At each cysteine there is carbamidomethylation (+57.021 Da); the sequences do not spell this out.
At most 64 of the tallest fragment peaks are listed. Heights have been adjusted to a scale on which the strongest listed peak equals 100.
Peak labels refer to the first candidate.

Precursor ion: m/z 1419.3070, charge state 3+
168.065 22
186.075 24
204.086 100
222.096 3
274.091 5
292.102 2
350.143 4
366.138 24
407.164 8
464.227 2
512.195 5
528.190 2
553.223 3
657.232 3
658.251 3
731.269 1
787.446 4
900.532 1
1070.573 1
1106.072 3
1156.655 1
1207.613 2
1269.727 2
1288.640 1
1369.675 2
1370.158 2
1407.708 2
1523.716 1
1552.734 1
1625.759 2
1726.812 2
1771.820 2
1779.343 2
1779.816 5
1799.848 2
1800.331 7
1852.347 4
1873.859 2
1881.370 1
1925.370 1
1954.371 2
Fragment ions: 464.227: y4, 787.446: y7 +PLL, 900.532: y8 +L, 1156.655: y10 +QQ, 1269.727: y11 +L, 168.065: HexNAc-2H2O oxonium, 186.075: HexNAc-H2O oxonium, 204.086: HexNAc oxonium, 274.091: NeuAc-H2O oxonium, 292.102: NeuAc oxonium, 366.138: HexHexNAc oxonium, 512.195: HexHexNAcFuc oxonium, 528.190: Hex2HexNAc oxonium, 657.232: HexHexNAcNeuAc oxonium, 1106.072: Y1 2+, 1207.613: Y2 2+, 1288.640: Y3 2+, 1369.675: Y4 2+
Best candidate: DHNATSILQQLPLLSAMR plus an N-glycan near 2247 Da; its composition is open, taking the precursor as the M+1 isotope peak
Estimated confidence: fairly high, 90%
Close rivals: n/a

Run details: Protease: trypsin. Fragmentation used: HCD.